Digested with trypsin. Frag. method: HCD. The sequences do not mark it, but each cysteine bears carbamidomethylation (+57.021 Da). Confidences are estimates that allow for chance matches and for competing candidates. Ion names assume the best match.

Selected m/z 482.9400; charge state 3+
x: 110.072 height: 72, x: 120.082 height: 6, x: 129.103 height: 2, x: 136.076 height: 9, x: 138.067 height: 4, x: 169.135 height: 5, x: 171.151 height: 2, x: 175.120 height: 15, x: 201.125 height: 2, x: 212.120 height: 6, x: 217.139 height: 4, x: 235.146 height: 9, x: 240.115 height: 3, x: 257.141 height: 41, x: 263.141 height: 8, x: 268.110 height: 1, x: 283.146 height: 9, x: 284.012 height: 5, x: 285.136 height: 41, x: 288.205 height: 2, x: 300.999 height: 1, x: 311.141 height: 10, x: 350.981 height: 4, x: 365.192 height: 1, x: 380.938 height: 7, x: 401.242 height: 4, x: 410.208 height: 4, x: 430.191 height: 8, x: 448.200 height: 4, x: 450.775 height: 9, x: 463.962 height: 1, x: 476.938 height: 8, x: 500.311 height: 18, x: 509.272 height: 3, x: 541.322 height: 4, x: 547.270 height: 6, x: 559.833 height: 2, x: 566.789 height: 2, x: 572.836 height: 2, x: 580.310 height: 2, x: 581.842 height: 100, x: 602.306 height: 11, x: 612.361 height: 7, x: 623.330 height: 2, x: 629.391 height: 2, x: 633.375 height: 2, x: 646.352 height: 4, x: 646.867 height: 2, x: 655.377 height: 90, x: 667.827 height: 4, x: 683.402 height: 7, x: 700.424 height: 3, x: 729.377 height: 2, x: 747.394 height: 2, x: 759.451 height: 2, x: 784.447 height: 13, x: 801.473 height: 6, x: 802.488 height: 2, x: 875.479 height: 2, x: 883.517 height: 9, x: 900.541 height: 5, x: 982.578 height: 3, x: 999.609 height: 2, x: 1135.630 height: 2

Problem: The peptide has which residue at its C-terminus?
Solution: The residue is arginine (R).

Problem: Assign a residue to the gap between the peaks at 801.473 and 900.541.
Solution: The difference is 99.068, which corresponds to valine (V), residue mass 99.068.

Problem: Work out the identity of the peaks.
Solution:
  175.12 y1+ +R
  288.21 y2+ +L
  629.39 y5+ +ANR
  700.42 y6+ +A
  801.47 y7+ +T
  401.24 y7++
  900.54 y8+ +V
  450.78 y8++
  999.61 y9+ +V
  500.31 y9++
  581.84 y10++ +Y
  655.38 y11++ +F
  285.14 b2+ +HF
  448.20 b3+ +Y
  547.27 b4+ +V
  747.39 b6+ +VT
  580.31 b10++
  541.32 y4-NH3+
  612.36 y5-NH3+
  683.40 y6-NH3+
  784.45 y7-NH3+
  883.52 y8-NH3+
  982.58 y9-NH3+
  572.84 y10-H2O++
  646.87 y11-NH3++
  430.19 b3-H2O+
  729.38 b6-H2O+
  365.19 b6-H2O++
  257.14 a2+
  476.94 precursor-H2O+++
  201.13 int VT
  235.15 int YV-CO
  263.14 int YV
  283.15 int FY-CO
  311.14 int FY
  410.21 int FYV
  110.07 imm H
  120.08 imm F
  136.08 imm Y

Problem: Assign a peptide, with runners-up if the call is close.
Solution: HFYVVTAANRLR
Assignment confidence: high, 99%
Also possible: n/a

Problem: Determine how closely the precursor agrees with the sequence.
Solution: The computed m/z is 482.9370; the error is therefore +6.2 ppm.